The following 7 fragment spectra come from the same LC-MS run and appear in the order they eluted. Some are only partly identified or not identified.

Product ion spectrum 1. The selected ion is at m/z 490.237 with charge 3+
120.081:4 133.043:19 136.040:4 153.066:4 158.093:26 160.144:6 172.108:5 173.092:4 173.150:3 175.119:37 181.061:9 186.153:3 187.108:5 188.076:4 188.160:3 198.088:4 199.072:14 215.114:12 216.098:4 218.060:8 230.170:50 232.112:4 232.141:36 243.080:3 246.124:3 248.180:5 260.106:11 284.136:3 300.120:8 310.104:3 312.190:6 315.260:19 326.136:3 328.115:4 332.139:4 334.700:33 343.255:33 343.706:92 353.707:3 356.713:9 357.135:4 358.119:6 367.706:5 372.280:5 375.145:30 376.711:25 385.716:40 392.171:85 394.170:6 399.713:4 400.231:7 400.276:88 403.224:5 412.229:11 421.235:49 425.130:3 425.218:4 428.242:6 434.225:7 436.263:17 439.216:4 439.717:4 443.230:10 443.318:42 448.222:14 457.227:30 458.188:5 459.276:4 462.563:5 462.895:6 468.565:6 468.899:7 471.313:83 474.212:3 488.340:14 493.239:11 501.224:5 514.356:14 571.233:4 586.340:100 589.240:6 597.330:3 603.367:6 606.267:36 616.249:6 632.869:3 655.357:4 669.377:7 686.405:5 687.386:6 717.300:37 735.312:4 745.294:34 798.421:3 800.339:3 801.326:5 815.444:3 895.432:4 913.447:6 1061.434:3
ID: (tmt)-LGADM(ox)EDVC(cam)GR at M+1
Estimated confidence: good, 90%
Modified residues: a TMT 6/10/11-plex tag on the N-terminus, oxidation on M5 and carbamidomethylation on C9; Calculated mass: 1466.6697 Da; Backbone bonds with an ion: 10 of 10; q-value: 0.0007; Protein match: Apolipoprotein E (APOE, P02649); Residues: 122-132; Observed mass: 1467.689 Da (M+1 peak)
Ion assignments: b4 (586.340) | b2 (400.276) | y3 (392.171) | b3 (471.313) | intact tag (230.170) | a3 (443.318) | y6-H2O (717.300) | y1 (175.119) | y2 (232.141) | y5 (606.267) | b1 (343.255) | y3-NH3 (375.145) | y1-NH3 (158.093) | immonium C(cam) (133.043) | a1 (315.260) | y2-NH3 (215.114) | internal-VC(cam) (260.106) | internal-C(cam)G (218.060) | b5-CH4SO (669.377) | prec-CH4SO+++ 13C (468.899) | b7-CH4SO (913.447) | y5-NH3 (589.240) | prec-CH4SO+++ (468.565) | a2 (372.280) | y6 (735.312) | internal-VC(cam)-CO (232.112) | y3-NH3++ (188.076) | y4-NH3 (474.212) | b6-CH4SO (798.421) | y10-CH4SO (1061.434) | y4++ (246.124)

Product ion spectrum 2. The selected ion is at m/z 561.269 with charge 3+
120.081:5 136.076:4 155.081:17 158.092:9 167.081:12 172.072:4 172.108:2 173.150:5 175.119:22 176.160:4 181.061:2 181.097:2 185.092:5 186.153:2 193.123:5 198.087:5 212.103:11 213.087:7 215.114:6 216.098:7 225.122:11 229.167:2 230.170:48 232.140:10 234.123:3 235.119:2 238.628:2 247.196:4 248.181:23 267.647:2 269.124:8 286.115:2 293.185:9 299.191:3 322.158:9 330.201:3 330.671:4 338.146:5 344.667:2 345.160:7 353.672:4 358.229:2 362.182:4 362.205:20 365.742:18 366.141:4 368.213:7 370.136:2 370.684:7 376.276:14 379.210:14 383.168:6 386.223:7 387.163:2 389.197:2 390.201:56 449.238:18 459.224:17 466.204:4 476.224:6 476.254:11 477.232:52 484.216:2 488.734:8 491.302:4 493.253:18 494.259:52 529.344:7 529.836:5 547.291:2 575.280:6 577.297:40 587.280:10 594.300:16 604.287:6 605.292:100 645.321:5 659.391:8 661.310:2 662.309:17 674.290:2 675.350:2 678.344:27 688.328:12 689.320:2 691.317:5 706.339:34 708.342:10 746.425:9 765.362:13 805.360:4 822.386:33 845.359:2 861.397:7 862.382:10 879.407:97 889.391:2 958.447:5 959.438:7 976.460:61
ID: (tmt)-C(cam)SQTPGGGNTNFGR
Estimated confidence: firm, 99%
Modified residues: a TMT 6/10/11-plex tag on the N-terminus and carbamidomethylation on C1; Calculated mass: 1680.7841 Da; Backbone bonds with an ion: 13 of 13; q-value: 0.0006; Protein match: Collagen alpha-2(V) chain (COL5A2, P05997); Residues: 96-109; Observed mass: 1680.785 Da
Ion assignments: b3 (605.292) | y9 (879.407) | y10 (976.460) | b1 (390.201) | b2 (477.232) | intact tag (230.170) | a3 (577.297) | b4 (706.339) | y8 (822.386) | a4 (678.344) | y1 (175.119) | a1 (362.205) | a2 (449.238) | y4 (493.253) | internal-PG (155.081) | b2-H2O (459.224) | y5 (594.300) | y3 (379.210) | y7 (765.362) | b4-H2O (688.328) | internal-PGG (212.103) | y6 (708.342) | y9-NH3 (862.382) | y2 (232.140) | b3-H2O (587.280) | y1-NH3 (158.092) | internal-PGGG (269.124) | y10++ (488.734) | y10-NH3 (959.438) | y9-H2O (861.397) | internal-SQ (216.098) | y4-NH3 (476.224) | y2-NH3 (215.114) | internal-PGGGN (383.168) | y6-NH3 (691.317) | internal-SQ-H2O (198.087) | immonium F (120.081) | y10-H2O (958.447) | internal-GN (172.072) | y3-NH3 (362.182) | y8-NH3 (805.360) | internal-PGGGNT (484.216) | internal-GGGN (286.115) | internal-GNTN (387.163)

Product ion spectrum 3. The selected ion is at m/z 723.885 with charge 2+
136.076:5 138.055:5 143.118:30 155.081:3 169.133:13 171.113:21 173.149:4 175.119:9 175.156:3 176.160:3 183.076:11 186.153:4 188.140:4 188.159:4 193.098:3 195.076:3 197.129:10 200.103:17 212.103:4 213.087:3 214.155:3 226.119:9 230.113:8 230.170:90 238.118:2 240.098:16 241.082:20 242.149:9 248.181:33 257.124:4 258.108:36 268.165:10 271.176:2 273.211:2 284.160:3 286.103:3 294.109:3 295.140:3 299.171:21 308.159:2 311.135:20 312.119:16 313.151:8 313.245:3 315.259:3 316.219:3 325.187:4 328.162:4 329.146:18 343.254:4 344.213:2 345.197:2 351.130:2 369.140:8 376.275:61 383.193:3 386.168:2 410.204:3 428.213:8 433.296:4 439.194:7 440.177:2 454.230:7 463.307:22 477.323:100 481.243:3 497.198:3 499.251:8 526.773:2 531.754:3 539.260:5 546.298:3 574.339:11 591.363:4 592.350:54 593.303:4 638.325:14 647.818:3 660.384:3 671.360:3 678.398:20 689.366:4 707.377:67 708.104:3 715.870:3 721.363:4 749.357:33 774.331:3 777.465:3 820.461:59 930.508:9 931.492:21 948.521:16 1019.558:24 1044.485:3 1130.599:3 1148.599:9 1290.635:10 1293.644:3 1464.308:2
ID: GLQEAQLDDTK(tmt)
Estimated confidence: firm, 99%
Modified residues: a TMT 6/10/11-plex tag on K11; Calculated mass: 1445.7565 Da; Backbone bonds with an ion: 9 of 10; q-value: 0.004; Protein match: FYVE and coiled-coil domain-containing protein 1 (FYCO1, Q9BQS8); Residues: 594-604; Observed mass: 1445.755 Da
Ion assignments: y2 (477.323) | intact tag (230.170) | y4 (707.377) | y1 (376.275) | y5 (820.461) | y3 (592.350) | internal-QE (258.108) | a2 (143.118) | y7 (1019.558) | b3 (299.171) | b2 (171.113) | y6-NH3 (931.492) | internal-QEA-H2O (311.135) | internal-QEA (329.146) | internal-AQ (200.103) | y6 (948.521) | internal-QE-H2O (240.098) | y3-H2O (574.339) | y8 (1148.599) | y6-H2O (930.508) | internal-LQ (242.149) | b4 (428.213) | b5 (499.251) | internal-QE-CO (230.113) | y4-H2O (689.366) | b5-H2O (481.243) | b4-H2O (410.204) | internal-LQ-CO (214.155) | a3 (271.176)

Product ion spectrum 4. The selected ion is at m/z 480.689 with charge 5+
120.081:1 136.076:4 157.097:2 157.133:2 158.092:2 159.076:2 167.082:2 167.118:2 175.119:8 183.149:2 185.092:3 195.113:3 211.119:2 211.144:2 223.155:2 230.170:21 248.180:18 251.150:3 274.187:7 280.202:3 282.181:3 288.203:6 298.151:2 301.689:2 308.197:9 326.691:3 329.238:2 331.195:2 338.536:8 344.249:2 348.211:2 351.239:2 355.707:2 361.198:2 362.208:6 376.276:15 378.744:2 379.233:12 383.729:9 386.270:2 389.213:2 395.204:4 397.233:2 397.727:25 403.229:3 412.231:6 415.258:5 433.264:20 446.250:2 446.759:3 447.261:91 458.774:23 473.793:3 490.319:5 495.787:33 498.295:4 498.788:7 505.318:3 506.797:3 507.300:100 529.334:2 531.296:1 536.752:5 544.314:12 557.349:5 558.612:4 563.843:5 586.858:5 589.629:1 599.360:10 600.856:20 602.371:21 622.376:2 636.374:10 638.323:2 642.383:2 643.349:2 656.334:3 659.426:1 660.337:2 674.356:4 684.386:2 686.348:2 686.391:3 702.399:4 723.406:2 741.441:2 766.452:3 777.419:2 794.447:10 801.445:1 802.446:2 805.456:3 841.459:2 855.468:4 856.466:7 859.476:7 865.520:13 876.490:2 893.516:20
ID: (tmt)-RHEAAVPPLAIPSARPEK(tmt) at M+2
Estimated confidence: firm, 99%
Modified residues: a TMT 6/10/11-plex tag on the N-terminus and a TMT 6/10/11-plex tag on K18; Calculated mass: 2396.4058 Da; Backbone bonds with an ion: 15 of 17; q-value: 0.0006; Protein match: Zinc finger CCCH domain-containing protein 14 (ZC3H14, Q6PJT7); Residues: 109-126; Observed mass: 2398.409 Da (M+2 peak)
Ion assignments: y7++ (507.300) | b6++ (447.261) | b7++ (495.787) | b5++ (397.727) | y6++ (458.774) | intact tag (230.170) | y3 (602.371) | b6 (893.516) | b9++ (600.856) | y1 (376.276) | a6 (865.520) | b8++ (544.314) | internal-PPLA (379.233) | b10++ (636.374) | b5 (794.447) | y9++ (599.360) | internal-PPL (308.197) | y7+++ (338.536) | y7-NH3++ (498.788) | internal-PSAR (412.231) | b4++ (362.208) | y8++ (563.843) | y5++ (415.258) | y7-H2O++ (498.295) | b3++ (326.691) | internal-PLA (282.181) | y2 (505.318) | a5 (766.452) | internal-PS (185.092) | internal-PP (195.113) | y3++ (301.689) | b6-NH3 (876.490) | internal-PS-CO (157.097) | internal-PL-CO (183.149) | internal-PL (211.144) | internal-PSARPE (638.323) | b5-NH3 (777.419) | b1 (386.270) | internal-PP-CO (167.118) | internal-PS-H2O (167.082) | internal-SA (159.076) | b12++ (741.441) | b4 (723.406) | b5-NH3++ (389.213)

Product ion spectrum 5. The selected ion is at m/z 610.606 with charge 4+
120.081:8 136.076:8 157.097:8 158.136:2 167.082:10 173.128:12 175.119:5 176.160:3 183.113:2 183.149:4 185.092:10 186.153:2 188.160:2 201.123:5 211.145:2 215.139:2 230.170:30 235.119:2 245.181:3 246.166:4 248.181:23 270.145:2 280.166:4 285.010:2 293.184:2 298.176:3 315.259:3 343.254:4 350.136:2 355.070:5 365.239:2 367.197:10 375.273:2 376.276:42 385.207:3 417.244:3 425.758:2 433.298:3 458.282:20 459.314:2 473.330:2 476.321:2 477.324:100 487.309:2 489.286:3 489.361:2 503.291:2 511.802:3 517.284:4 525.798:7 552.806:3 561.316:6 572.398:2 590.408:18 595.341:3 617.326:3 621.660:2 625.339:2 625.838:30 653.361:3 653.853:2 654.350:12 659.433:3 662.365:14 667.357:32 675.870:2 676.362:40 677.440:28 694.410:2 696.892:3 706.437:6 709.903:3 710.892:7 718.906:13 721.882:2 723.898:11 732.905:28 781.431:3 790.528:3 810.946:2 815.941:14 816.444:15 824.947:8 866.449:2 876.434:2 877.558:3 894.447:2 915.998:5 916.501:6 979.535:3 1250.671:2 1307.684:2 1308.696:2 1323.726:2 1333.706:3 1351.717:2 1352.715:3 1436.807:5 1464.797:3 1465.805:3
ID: (tmt)-LDHVRAEAETLPSLSITK(tmt) at M+1
Estimated confidence: firm, 99%
Modified residues: a TMT 6/10/11-plex tag on the N-terminus and a TMT 6/10/11-plex tag on K18; Calculated mass: 2437.3946 Da; Backbone bonds with an ion: 16 of 17; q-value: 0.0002; Protein match: Bifunctional 3'-phosphoadenosine 5'-phosphosulfate synthase 2 (PAPSS2, O95340); Residues: 234-251; Observed mass: 2438.395 Da (M+1 peak)
Ion assignments: y2 (477.324) | y1 (376.276) | b10++ (676.362) | b10-H2O++ (667.357) | intact tag (230.170) | b9++ (625.838) | y4 (677.440) | b11++ (732.905) | b2 (458.282) | y3 (590.408) | b13-H2O++ 13C (816.444) | b13-H2O++ (815.941) | internal-SL-CO (173.128) | b11-H2O++ (723.898) | internal-PS-H2O (167.082) | internal-PS (185.092) | internal-PS-CO (157.097) | b13++ (824.947) | b7++ (525.798) | b15-H2O++ 13C (916.501) | b8++ (561.316) | b15-H2O++ (915.998) | internal-SL (201.123) | a11 (1436.807) | b1 (343.254) | internal-LP-CO (183.149) | b7-NH3++ (517.284) | b10-H2O (1333.706) | y4-H2O (659.433) | b11 13C (1465.805) | a1 (315.259) | b8-NH3++ (552.806) | b10 13C (1352.715) | b12++ (781.431) | y6 (877.558) | b11 (1464.797) | b3++ (298.176) | internal-PSLS (385.207) | y5 (790.528) | b3 (595.341) | b9-NH3++ (617.326) | b5-NH3++ (417.244) | b4 (694.410) | b5++ (425.758) | b10 (1351.717) | b9 (1250.671) | internal-TL (215.139) | a10 (1323.726) | internal-LP (211.145) | y2-H2O (459.314) | y3-H2O (572.398) | internal-SL-H2O (183.113)

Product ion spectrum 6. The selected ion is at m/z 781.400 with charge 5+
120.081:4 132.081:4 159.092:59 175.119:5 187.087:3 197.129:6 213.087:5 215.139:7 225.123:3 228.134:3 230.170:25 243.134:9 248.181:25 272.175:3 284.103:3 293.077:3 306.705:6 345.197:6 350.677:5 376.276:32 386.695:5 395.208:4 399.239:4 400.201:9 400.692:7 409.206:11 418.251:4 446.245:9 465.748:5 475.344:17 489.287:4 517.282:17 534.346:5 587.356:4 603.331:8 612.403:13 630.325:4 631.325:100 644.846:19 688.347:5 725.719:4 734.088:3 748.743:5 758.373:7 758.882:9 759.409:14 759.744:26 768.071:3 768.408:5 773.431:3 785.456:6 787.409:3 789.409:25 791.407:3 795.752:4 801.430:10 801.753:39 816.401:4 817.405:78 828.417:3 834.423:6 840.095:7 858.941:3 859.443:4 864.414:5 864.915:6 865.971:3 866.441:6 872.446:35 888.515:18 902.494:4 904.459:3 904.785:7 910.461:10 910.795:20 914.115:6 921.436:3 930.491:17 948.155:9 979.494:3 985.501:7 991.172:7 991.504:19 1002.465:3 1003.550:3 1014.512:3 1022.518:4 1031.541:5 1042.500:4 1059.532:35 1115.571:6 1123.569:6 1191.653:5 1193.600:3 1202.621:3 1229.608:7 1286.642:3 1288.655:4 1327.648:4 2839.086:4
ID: (tmt)-DTANWLEINPDTGAISTRAELDREDFEHVK(tmt) at M+2
Estimated confidence: fair, 65%
Lower-ranked matches: (tmt)-DTANWLEIN(deam)PDTGAISTRAELDREDFEHVK(tmt) at M+1, speculative, 35%
The 1 Da shift has two readings: isotope or deamidation.
Protein match: Cadherin-1 (CDH1, P12830); Residues: 528-557; Observed mass: 3901.964 Da (M+2 peak)
Ion assignments, assuming the first: b4 (631.325) | b5 (817.405) | immonium W (159.092) | y19+++ (801.753) | b7 (1059.532) | y21+++ (872.446) | y1 (376.276) | a5 (789.409) | intact tag (230.170) | y22+++ 13C (910.795) | y8++ (644.846) | y24+++ 13C (991.504) | y5 (888.515) | b3 (517.282) | y2 (475.344) | b6 (930.491) | y3 (612.403) | y22+++ (910.461) | b2 (446.245) | internal-LE (243.134) | y23+++ (948.155) | a4 (603.331) | internal-LE-CO (215.139) | y20+++ (840.095) | y24+++ (991.172) | y3++ (306.705) | b1 (345.197) | internal-PD (213.087) | y18+++ 13C (768.408) | a7 (1031.541) | b7-NH3 (1042.500) | a6 (902.494) | a2 (418.251) | immonium F (120.081) | y12++ 13C (859.443) | y15-NH3++ (1022.518) | a3 (489.287) | internal-IN (228.134) | y6 (1003.550) | internal-LE-H2O (225.123) | y12++ (858.941) | y18+++ (768.071)

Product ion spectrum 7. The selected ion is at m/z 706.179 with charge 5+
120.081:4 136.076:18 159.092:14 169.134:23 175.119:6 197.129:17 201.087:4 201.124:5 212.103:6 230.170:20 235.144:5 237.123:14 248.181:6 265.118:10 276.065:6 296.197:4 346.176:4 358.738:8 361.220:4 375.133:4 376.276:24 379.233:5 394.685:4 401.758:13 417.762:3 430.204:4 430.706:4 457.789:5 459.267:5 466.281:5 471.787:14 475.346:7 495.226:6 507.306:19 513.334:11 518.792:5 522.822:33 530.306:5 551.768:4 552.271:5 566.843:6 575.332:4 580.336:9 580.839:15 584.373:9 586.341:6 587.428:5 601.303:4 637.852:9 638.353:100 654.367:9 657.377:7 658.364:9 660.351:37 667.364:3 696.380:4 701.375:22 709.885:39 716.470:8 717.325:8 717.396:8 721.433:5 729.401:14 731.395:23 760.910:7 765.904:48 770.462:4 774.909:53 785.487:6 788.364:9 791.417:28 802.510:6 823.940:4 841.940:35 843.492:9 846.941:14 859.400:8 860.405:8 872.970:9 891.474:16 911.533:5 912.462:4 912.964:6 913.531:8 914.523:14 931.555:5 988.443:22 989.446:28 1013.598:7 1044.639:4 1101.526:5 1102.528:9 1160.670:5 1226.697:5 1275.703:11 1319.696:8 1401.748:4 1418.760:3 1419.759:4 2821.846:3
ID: (tmt)-K(tmt)EPEAFDWSPVVTYVC(cam)DLEGNRVK(tmt) at M+1
Estimated confidence: firm, 99%
Modified residues: a TMT 6/10/11-plex tag on the N-terminus, a TMT 6/10/11-plex tag on K1, carbamidomethylation on C16 and a TMT 6/10/11-plex tag on K24; Calculated mass: 3524.8582 Da; Backbone bonds with an ion: 19 of 23; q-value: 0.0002; Protein match: Nicotinamide N-methyltransferase (NNMT, P40261); Residues: 100-123; Observed mass: 3525.859 Da (M+1 peak)
Ion assignments: b7++ (638.353) | b9++ (774.909) | b9-H2O++ (765.904) | y10++ (709.885) | y9++ (660.351) | y12++ (841.940) | y7++ (522.822) | y11++ (791.417) | y1 (376.276) | b8++ (731.395) | internal-PV-CO (169.134) | y10-NH3++ (701.375) | intact tag (230.170) | b5++ (507.306) | immonium Y (136.076) | internal-PV (197.129) | y13++ (891.474) | b6++ (580.839) | immonium W (159.092) | internal-TY-CO (237.123) | y6-NH3 (914.523) | b4++ (471.787) | y5++ (401.758) | b7 (1275.703) | internal-TY (265.118) | y8++ (580.336) | b11++ (872.970) | y9 (1319.696) | b2 (716.470) | b2++ (358.738) | b5 (1013.598) | y2 (475.346) | y5 (802.510) | y5-NH3 (785.487) | internal-C(cam)D (276.065) | y6 (931.555) | internal-VT (201.124) | b6 (1160.670) | y6++ (466.281) | b1 (587.428) | immonium F (120.081) | internal-PVV (296.197) | y10-NH3 (1401.748) | internal-EA (201.087) | y10 13C (1419.759) | internal-VC(cam)D (375.133) | y7 (1044.639) | y10 (1418.760)

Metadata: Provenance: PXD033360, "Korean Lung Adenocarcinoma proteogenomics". Taxon: Homo sapiens. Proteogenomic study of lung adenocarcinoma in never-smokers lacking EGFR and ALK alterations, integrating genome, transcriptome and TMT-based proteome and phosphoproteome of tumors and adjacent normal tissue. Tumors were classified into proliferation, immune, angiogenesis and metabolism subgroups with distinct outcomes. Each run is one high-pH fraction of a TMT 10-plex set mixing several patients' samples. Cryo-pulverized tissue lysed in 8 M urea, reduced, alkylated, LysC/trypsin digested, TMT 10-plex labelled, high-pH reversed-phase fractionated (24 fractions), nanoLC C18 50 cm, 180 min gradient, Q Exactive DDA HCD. Recorded for this sample: material: lung tissue; clinical group: never-smoker lung adenocarcinoma without EGFR or ALK alteration; extract: tryptic peptides, high-pH reversed-phase fraction, global proteome; fraction: 1. Proteins were subjected to digestion with trypsin. Instrument and fragmentation method: Q Exactive, HCD.